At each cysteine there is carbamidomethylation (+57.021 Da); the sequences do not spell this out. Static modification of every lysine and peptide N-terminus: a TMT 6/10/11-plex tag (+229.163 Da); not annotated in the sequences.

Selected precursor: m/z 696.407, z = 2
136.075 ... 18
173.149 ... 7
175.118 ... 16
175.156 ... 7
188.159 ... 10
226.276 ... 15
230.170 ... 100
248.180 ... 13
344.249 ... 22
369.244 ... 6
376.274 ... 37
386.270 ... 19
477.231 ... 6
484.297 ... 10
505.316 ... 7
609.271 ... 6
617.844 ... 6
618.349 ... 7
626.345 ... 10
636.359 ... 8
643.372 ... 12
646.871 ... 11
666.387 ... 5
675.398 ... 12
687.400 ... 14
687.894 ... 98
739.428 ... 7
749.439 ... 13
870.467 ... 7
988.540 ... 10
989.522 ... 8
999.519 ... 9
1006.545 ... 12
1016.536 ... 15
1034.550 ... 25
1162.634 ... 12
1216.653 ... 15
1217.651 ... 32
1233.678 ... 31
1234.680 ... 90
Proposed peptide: RQELMEK
P(correct): 99%
Competing matches: nothing close
Modified residues: only the fixed ones
Elemental formula: C54[13C]8H108N14[15N]2O17S
Calculated monoisotopic mass: 1390.8008 Da
Intensity explained: 51%
Backbone bonds with an ion: 5 of 6
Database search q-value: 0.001
Source protein: A-kinase anchor protein 8 (AKAP8, O43823)
Location: 448-454
Species: Homo sapiens
Order not fixed by the main ion series: Q2-E3
What each peak is: 230.170: tag ion | 376.274: y1 | 386.270: b1 | 505.316: y2 | 618.349: y3-H2O | 626.345: b3-NH3 | 636.359: y3 | 643.372: b3 | 687.400: prec-H2O^2 | 687.894: prec-NH3^2 | 739.428: b4-NH3 | 749.439: y4 | 870.467: b5-NH3 | 988.540: a6 | 989.522: y6-NH3 | 999.519: b6-NH3 | 1006.545: y6 | 1016.536: b6

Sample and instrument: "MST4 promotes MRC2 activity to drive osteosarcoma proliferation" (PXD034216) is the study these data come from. Sample: Homo sapiens. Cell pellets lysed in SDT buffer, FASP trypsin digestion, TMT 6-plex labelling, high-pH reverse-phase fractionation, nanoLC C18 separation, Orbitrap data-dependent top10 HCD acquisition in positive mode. Sample details: strain: SaOS-2; material: osteosarcoma cells; tmt mix: MST4 overexpression and empty vector control, three replicates each. Enzymatic digestion was performed using trypsin. MS/MS on Orbitrap Fusion, fragmentation by HCD.